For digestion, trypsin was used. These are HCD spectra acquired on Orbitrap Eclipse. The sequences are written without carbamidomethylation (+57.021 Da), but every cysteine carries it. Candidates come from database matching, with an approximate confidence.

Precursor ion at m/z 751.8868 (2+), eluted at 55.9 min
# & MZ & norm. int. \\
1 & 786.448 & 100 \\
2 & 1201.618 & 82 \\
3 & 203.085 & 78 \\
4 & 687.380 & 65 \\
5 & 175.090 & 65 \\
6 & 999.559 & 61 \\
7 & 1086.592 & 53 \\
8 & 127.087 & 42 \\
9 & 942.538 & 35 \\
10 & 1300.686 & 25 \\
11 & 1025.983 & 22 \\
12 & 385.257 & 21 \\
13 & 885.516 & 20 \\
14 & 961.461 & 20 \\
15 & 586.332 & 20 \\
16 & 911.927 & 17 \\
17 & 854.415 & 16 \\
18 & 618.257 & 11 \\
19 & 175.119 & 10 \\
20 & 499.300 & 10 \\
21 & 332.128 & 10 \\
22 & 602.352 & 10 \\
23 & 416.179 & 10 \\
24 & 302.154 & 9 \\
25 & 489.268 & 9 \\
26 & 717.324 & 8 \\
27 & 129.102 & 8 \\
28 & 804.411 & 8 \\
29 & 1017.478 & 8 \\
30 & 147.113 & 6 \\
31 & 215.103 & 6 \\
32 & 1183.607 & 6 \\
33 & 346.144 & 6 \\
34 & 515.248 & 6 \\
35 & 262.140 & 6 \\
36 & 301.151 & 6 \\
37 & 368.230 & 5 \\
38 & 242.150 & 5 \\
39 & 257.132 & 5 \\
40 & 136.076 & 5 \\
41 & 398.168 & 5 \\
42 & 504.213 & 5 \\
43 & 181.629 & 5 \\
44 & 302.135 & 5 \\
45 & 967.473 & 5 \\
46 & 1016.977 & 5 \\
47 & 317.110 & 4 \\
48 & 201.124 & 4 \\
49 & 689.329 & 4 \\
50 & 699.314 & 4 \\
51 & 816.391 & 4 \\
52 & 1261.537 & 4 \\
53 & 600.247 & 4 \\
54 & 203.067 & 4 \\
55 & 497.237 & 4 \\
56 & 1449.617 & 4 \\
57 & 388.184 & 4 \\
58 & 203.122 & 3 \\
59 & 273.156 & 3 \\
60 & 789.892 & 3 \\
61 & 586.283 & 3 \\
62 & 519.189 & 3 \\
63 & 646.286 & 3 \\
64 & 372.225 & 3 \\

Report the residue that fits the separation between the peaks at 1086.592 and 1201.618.
Measured gap 115.026 versus residue mass 115.027: a match to aspartate (D).

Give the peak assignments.
175.119	y1
385.257	y3
499.300	y4
586.332	y5
687.380	y6
786.448	y7
885.516	y8
942.538	y9
999.559	y10
1086.592	y11
1201.618	y12
1300.686	y13
203.085	b2
302.154	b3
504.213	b5
618.257	b7
717.324	b8
816.391	b9
368.230	y3-NH3
1183.607	y12-H2O
600.247	b7-H2O
699.314	b8-H2O
175.090	a2
689.329	a8
201.124	VT internal
203.067	DS internal
215.103	VD internal
301.151	SGGV internal
302.135	VDS internal
317.110	DSGG internal
346.144	MVD internal

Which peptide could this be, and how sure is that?
AMVDSGGVVTSNPLR
Confidence in the match: high, 99%
Alternative assignments: none
Likely interfering peptide: AMEVDERPTEQYSDIGGLDK (3+), giving y1 147.113, y2 262.140, b3 332.128, y5 489.268, y6 602.352, y8 804.411, y9 967.473